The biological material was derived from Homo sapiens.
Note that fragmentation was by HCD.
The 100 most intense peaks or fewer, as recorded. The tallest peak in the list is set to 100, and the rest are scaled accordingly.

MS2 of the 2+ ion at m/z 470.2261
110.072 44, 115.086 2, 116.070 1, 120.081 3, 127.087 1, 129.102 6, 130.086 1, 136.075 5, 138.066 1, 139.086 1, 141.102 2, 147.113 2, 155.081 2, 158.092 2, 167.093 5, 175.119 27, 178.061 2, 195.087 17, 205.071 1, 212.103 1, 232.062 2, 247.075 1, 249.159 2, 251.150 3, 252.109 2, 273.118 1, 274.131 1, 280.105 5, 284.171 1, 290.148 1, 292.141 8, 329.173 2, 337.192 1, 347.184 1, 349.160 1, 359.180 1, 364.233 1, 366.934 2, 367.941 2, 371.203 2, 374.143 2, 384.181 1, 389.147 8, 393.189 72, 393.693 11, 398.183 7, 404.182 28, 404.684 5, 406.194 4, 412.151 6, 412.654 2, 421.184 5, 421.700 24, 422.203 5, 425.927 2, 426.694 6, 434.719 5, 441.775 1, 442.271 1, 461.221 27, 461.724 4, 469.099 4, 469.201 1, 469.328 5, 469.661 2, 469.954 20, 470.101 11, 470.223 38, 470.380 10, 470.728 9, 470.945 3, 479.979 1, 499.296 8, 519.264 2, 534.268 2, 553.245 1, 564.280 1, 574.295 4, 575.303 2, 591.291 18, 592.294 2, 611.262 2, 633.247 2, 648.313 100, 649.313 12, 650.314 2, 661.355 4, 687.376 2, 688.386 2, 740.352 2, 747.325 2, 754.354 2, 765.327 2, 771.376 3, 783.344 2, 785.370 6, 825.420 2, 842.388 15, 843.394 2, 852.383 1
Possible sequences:
#1 PGHGGIMDR, 0.99
Modifications: none
Elemental formula: C38H62N14O12S
Precursor error: -1.7 ppm
Explained intensity: 67%
Measured neutral mass: 938.438 Da
Marked peaks: 110.072 (Imm-H), 127.087 (a2), 155.081 (b2), 158.092 (y1-17), 167.093 (internal GH-28), 175.119 (y1), 195.087 (internal GH), 247.075 (internal MD), 252.109 (internal GHG), 273.118 (y2-17), 274.131 (b3-18), 290.148 (y2), 292.141 (b3), 349.160 (b4), 384.181 (y7-18^2), 393.189 (y7^2), 393.693 (y7^2+i), 421.184 (y3), 421.700 (y8^2), 422.203 (y8^2+i), 461.221 (p-18^2), 461.724 (p-18^2+i), 470.223 (p^2), 470.728 (p^2+i), 519.264 (b6), 534.268 (y4), 591.291 (y5), 592.294 (y5+i), 648.313 (y6), 649.313 (y6+i), 650.314 (y6+2i), 747.325 (b8-18), 765.327 (b8), 785.370 (y7), 842.388 (y8), 843.394 (y8+i)